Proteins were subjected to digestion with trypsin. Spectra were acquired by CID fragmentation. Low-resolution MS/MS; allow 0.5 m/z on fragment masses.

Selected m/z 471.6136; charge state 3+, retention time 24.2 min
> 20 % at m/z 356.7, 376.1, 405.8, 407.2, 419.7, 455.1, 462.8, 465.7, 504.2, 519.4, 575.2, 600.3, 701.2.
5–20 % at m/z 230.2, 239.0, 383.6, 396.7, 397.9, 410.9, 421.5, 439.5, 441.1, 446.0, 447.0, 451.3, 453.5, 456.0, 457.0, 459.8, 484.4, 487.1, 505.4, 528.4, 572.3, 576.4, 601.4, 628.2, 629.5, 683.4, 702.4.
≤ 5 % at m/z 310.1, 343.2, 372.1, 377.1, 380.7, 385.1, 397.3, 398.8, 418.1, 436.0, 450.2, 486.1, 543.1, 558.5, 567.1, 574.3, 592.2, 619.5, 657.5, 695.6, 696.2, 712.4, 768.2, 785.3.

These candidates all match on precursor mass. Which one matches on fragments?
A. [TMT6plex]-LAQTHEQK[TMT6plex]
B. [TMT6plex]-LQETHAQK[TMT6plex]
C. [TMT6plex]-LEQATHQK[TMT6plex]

B fits best. In terms of matched b and y ions, the counts are 6 for A, 12 for B and 8 for C.

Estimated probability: 99%
Explained peaks: 343.2 b1, 356.7 y4 2+, 376.1 y1, 377.1 y1 isotope, 407.2 y5 2+, 419.7 b5 2+, 455.1 b6 2+, 462.8 y6-H2O 2+, 465.7 precursor-H2O 3+, 504.2 y2, 505.4 y2 isotope, 519.4 b7 2+, 572.3 a3, 575.2 y3, 576.4 y3 isotope, 600.3 b3, 601.4 b3 isotope, 701.2 b4, 702.4 b4 isotope, 712.4 y4